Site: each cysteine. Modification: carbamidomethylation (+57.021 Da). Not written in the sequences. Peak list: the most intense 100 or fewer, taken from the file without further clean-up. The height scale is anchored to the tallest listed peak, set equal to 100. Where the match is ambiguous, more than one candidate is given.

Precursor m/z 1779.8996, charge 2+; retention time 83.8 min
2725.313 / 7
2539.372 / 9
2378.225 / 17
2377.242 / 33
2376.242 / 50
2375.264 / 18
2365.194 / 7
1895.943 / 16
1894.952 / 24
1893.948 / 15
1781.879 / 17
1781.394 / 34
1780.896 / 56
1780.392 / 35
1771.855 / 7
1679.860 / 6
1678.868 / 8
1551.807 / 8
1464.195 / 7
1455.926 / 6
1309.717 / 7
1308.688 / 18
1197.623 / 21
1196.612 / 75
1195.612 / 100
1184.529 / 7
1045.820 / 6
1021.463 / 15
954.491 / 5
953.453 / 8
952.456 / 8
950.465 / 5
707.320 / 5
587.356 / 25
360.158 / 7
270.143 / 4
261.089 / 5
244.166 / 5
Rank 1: VMEVTFQGEYPATLVSQGAEIIPSGTEHPVFPK
Confidence in the match: 0.90
Molecular formula: C162H248N38O50S; Error: +2.6 ppm; Explained intensity: 53%; Cleavages seen: 10 of 32; Source protein: FMR1-interacting protein NUFIP2 (NUFIP2, Q7Z417); Residues: 531-563; Taxon: Homo sapiens
Marked peaks:
244.166 → y2
261.089 → int ME
270.143 → int PAT
360.158 → b3
587.356 → y5
954.491 → y8
1021.463 → b9
1184.529 → b10
1195.612 → y11
1196.612 → y11 iso1
1197.623 → y11 iso2
1308.688 → y12
1678.868 → y16
1679.860 → y16 iso1
1893.948 → y18
1894.952 → y18 iso1
1895.943 → y18 iso2
2375.264 → y23

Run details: The analysed material came from Homo sapiens. Sample conditions: strain: U2OS; treatment: hydroxyurea; time: 24 h; extract: His10-SUMO-2 conjugate purification (denaturing). The digest was prepared with trypsin. Fragmentation: HCD.